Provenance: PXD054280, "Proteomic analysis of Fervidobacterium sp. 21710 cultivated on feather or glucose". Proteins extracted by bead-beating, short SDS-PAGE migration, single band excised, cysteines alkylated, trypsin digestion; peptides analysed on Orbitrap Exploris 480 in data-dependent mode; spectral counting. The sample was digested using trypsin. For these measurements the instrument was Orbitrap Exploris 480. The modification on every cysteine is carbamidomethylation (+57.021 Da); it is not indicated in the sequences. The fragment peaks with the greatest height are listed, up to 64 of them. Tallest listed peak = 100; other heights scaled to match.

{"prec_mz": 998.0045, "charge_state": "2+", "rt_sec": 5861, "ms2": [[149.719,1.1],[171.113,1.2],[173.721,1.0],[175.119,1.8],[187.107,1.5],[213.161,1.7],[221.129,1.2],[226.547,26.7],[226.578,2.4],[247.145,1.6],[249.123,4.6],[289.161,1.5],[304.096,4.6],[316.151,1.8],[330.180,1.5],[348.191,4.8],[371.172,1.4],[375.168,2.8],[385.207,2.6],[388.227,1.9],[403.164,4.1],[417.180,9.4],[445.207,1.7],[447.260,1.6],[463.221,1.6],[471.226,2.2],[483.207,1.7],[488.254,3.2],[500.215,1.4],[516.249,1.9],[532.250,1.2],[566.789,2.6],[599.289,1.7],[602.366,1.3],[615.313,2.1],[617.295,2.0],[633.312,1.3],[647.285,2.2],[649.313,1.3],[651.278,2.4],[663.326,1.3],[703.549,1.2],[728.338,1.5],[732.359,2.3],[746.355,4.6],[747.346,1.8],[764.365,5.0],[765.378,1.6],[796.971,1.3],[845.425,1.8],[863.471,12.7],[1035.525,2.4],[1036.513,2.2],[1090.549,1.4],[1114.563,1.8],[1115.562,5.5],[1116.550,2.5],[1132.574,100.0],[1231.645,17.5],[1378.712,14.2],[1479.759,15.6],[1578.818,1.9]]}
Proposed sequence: LGMDVTFVPGDFNTLVNR
Assignment confidence: secure
Modified residues: none; Monoisotopic mass: 1993.9931 Da; Backbone bonds with an ion: 12 of 17; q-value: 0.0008; Precursor neutral mass: 1993.994 Da
Fragment ions:
171.113 b2
175.119 y1
213.161 int(LV)
221.129 int(TF-CO)
247.145 int(FV)
249.123 int(TF)
289.161 y2
304.096 int(GMD)
316.151 int(DVT)
330.180 int(VTF-H2O)
348.191 int(VTF)
388.227 y3
403.164 int(GMDV)
417.180 b4
447.260 int(VTFV)
463.221 int(DVTF)
488.254 a5
516.249 b5
566.789 y10²⁺
599.289 b6-H2O
602.366 y5
617.295 b6
746.355 b7-H2O
764.365 b7
845.425 b8-H2O
863.471 y7
1035.525 y9
1114.563 y10-H2O
1132.574 y10
1231.645 y11
1378.712 y12
1479.759 y13
1578.818 y14